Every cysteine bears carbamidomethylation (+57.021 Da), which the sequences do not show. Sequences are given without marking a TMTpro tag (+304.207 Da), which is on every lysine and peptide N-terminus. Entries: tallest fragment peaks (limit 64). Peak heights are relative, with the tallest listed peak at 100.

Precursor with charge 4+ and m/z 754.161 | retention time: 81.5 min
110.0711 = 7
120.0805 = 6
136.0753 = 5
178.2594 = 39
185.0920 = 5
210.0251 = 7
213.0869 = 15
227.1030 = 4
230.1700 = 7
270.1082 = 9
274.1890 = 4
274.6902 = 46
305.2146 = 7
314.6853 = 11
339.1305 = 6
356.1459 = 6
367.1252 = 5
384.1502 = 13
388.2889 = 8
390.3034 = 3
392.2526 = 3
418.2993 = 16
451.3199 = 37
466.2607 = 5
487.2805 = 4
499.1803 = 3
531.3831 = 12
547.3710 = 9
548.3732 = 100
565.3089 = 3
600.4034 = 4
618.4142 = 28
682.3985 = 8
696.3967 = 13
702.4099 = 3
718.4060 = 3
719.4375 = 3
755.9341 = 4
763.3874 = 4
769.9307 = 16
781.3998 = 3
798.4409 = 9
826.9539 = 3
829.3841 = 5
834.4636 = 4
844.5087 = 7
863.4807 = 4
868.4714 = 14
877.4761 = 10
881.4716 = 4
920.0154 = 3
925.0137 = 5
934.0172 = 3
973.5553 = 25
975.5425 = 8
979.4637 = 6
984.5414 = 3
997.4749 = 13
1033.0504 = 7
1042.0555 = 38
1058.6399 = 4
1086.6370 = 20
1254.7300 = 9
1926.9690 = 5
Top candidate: LISPEELPAHFGGTLTDPDGNPK
Confidence: confident
Theoretical neutral mass: 3012.6053 Da; Bonds covered: 19 of 22; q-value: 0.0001; Taxon: Mus musculus; Order not shown by the fragments: P4-E5, P8-A9, G20-N21
Ions assigned: 548.3732 -> y2, 274.6902 -> y2++, 1042.0555 -> b17++, 451.3199 -> y1, 618.4142 -> b3, 973.5553 -> b6, 1086.6370 -> b7, 418.2993 -> b1, 769.9307 -> b11++, 213.0869 -> int(DP), 868.4714 -> b14-H2O++, 384.1502 -> int(PDGN), 696.3967 -> b10++, 531.3831 -> b2, 877.4761 -> b14++, 270.1082 -> int(PDG), 798.4409 -> b12++, 1254.7300 -> b9, 975.5425 -> b16-H2O++, 305.2146 -> tag ion, 844.5087 -> b5, 110.0711 -> imm. H, 1033.0504 -> b17-H2O++, 120.0805 -> imm. F, 356.1459 -> int(PEE), 925.0137 -> b15-H2O++, 466.2607 -> y6++, 185.0920 -> int(SP), 227.1030 -> int(PE), 600.4034 -> b3-H2O, 834.4636 -> y5, 1058.6399 -> a7, 934.0172 -> b15++, 390.3034 -> a1, 719.4375 -> y4, 702.4099 -> y4-NH3, 826.9539 -> b13++, 984.5414 -> b16++

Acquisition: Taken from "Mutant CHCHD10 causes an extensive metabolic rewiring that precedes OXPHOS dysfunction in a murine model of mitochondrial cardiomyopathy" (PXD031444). The sample analysed here came from Mus musculus. The study asks how mutant CHCHD10 drives metabolic rewiring and the mitochondrial integrated stress response in the heart before bioenergetic failure. Heart tissue from CHCHD10 knock-in mutant mice and wild-type controls was profiled by proteomics. The sample: material: heart. Digestion of the proteins employed trypsin. For these measurements the instrument was Orbitrap Fusion Lumos and fragmentation was done by HCD.